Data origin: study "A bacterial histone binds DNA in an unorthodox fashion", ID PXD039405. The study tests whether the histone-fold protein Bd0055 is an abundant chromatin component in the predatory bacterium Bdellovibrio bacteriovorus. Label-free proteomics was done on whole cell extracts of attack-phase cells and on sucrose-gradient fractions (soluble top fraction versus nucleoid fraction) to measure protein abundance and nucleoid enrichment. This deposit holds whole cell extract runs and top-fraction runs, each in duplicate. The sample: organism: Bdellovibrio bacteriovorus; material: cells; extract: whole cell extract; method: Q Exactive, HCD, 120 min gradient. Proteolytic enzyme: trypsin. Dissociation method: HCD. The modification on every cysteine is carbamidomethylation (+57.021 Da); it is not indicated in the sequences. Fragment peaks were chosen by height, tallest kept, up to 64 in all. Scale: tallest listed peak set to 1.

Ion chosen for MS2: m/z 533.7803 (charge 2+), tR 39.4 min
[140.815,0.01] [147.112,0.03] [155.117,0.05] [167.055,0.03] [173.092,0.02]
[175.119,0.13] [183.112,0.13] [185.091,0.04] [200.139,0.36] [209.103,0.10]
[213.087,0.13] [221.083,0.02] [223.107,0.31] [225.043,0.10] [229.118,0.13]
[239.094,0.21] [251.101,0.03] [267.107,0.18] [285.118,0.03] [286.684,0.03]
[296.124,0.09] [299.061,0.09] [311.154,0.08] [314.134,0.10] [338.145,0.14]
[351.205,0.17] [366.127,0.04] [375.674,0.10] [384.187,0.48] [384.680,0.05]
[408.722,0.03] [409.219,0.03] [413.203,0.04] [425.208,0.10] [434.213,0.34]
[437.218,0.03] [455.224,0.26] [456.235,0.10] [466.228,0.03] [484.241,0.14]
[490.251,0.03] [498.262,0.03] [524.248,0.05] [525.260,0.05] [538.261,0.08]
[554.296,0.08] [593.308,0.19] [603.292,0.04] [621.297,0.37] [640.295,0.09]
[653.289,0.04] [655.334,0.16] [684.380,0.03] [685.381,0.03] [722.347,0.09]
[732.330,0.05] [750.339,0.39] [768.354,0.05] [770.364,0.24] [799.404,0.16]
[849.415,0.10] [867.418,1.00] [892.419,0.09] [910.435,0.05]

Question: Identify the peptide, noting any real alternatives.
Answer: AKPDTVAHEV, almost certain, 99%

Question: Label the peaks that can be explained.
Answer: 183.112 -> b2-NH3 | 185.091 -> internal PD-CO | 200.139 -> b2 | 209.103 -> internal AH | 213.087 -> internal PD | 229.118 -> y2-H2O | 267.107 -> internal HE | 296.124 -> internal PDT-H2O | 314.134 -> internal PDT | 338.145 -> internal AHE | 384.187 -> y3 | 409.219 -> internal TVAH | 413.203 -> internal PDTV | 425.208 -> y8-H2O^2 | 434.213 -> y8^2 | 437.218 -> y4-H2O | 455.224 -> y4 | 484.241 -> internal PDTVA | 498.262 -> y9^2 | 525.260 -> precursor-NH3^2 | 554.296 -> y5 | 621.297 -> internal PDTVAH | 655.334 -> y6 | 770.364 -> y7 | 849.415 -> y8-H2O | 867.418 -> y8

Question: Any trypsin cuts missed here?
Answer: Missed sites: 0.

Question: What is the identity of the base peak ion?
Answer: The peak at m/z 867.418 is y8: the last 8 residues (PDTVAHEV), charge 1+.